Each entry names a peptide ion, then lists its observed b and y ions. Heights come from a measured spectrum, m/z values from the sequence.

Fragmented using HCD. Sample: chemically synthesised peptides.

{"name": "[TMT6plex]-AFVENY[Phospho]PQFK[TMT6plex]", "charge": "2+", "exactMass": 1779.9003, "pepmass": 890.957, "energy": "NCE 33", "m_z": [301.2073,376.2757,448.2757,523.3442,547.3442,651.4027,676.3867,740.8574,748.4555,790.4297,991.4852,1033.4594,1105.5281,1234.5707,1258.5707,1333.6390,1405.6390,1480.7075], "int": [71.0,68.0,76.0,34.0,59.0,6.0,47.0,2.0,100.0,38.0,14.0,45.0,21.0,7.0,7.0,15.0,8.0,12.0], "label": ["b1","y1","b2","y2","b3","y3","b4","y9++","y4","b5","y5","b6","y6","y7","b8","y8","b9","y9"]}

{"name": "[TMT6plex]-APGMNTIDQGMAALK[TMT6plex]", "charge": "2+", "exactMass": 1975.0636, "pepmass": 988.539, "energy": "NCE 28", "m_z": [301.2073,376.2757,489.3598,560.3969,586.3220,631.4340,700.3650,762.4745,801.4127,819.4960,838.4391,914.4967,947.5546,1029.5237,1062.5815,1157.5823,1175.6655,1276.7133,1345.6442,1390.7562,1416.6813,1487.7184,1600.8025,1675.8708], "int": [77.0,32.0,18.0,14.0,8.0,14.0,7.0,4.0,10.0,15.0,100.0,11.0,48.0,43.0,17.0,6.0,7.0,8.0,7.0,5.0,5.0,7.0,8.0,26.0], "label": ["b1","y1","y2","y3","b4","y4","b5","y5","b6","y6","y14++","b7","y7","b8","y8","b9","y9","y10","b11","y11","b12","b13","b14","y14"]}

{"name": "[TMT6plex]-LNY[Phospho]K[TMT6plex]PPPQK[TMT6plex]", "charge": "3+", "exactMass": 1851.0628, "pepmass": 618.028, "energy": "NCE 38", "m_z": [301.1972,343.2543,349.7236,376.2757,398.2499,457.2972,504.3343,529.2960,576.8789,577.8224,601.3871,626.3488,698.4398,700.3268,738.9045,755.4152,795.4926,1057.5847], "int": [15.0,33.0,36.0,37.0,33.0,16.0,14.0,100.0,14.0,37.0,79.0,6.0,72.0,9.0,9.0,17.0,82.0,9.0], "label": ["y3++","b1","y4++","y1","y5++","b2","y2","b4++","y6++","b5++","y3","b6++","y4","b3","b8++","y8++","y5","b4"]}

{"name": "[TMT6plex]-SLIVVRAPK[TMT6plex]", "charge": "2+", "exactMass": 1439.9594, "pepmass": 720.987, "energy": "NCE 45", "m_z": [317.2022,376.2757,400.2712,430.2863,449.3078,473.3285,543.3704,544.3656,642.4388,741.5072,897.6083,898.6036,1011.6876], "int": [63.0,100.0,7.0,86.0,6.0,77.0,94.0,34.0,71.0,31.0,16.0,13.0,9.0], "label": ["b1","y1","y5++","b2","b6++","y2","b3","y3","b4","b5","b6","y6","y7"]}

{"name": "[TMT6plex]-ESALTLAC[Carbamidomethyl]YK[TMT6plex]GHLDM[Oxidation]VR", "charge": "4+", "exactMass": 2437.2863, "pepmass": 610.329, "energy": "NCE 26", "m_z": [175.1190,274.1874,359.2128,393.7000,400.8955,421.2228,422.2107,446.2448,455.2500,508.5935,517.2819,532.2726,536.2497,569.9672,597.3272,600.8397,603.6498,630.3660,635.0219,641.3445,649.3338,673.3642,682.3713,694.0342,722.3760,731.4137,755.3988,762.3867,786.3927,797.9052,826.9578,843.4141,844.4977,854.4473,904.9711,915.5349], "int": [7.0,2.0,3.0,14.0,3.0,11.0,9.0,3.0,12.0,27.0,42.0,43.0,13.0,41.0,61.0,38.0,43.0,59.0,20.0,4.0,33.0,17.0,42.0,3.0,9.0,79.0,9.0,100.0,4.0,96.0,13.0,13.0,15.0,28.0,15.0,11.0], "label": ["y1","y2","b1","y6++","y8+++","y3","y7++","b2","y9+++","y10+++","b3","y11+++","y4","y12+++","b12+++","y8++","y13+++","b4","b13+++","y14+++","y5","b14+++","y9++","y16+++","b15+++","b5","b16+++","y10++","y6","y11++","b11++","y7","b6","y12++","y13++","b7"]}

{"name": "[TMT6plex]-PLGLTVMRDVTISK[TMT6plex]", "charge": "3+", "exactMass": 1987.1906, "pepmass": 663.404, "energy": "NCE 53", "m_z": [327.2230,376.2757,440.3070,463.3078,497.3285,524.3217,576.3918,606.8522,610.4125,677.4395,711.4603,776.5079,810.5287,891.5349,941.5692], "int": [7.0,62.0,43.0,71.0,100.0,4.0,20.0,2.0,58.0,17.0,47.0,4.0,11.0,3.0,5.0], "label": ["b1","y1","b2","y2","b3","y7++","y3","b9++","b4","y4","b5","y5","b6","y6","b7"]}

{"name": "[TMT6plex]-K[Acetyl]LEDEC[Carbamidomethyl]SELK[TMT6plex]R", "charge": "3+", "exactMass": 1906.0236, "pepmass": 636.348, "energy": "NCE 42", "m_z": [175.1190,200.6415,266.6920,321.7048,323.2341,379.2183,387.7554,400.2757,431.2714,443.7396,511.2867,513.3598,532.3768,575.8080,633.3215,642.4024,645.4609,697.8428,754.3848,757.4293,774.5035,861.5355,866.9632,886.4719,1021.5662,1046.5026,1133.5345,1150.6088,1262.5771,1265.6357,1394.6783,1507.7623], "int": [82.0,4.0,4.0,2.0,20.0,3.0,4.0,100.0,5.0,2.0,14.0,40.0,3.0,23.0,5.0,25.0,6.0,2.0,6.0,51.0,2.0,4.0,6.0,14.0,3.0,2.0,3.0,5.0,3.0,4.0,4.0,2.0], "label": ["y1","b1++","y2++","b3++","y3++","b4++","y4++","b1","y5++","b5++","y6++","b2","y2","y7++","y8++","b3","y3","y9++","y10++","b4","y4","y5","b10++","b5","y6","b6","b7","y7","b8","y8","y9","y10"]}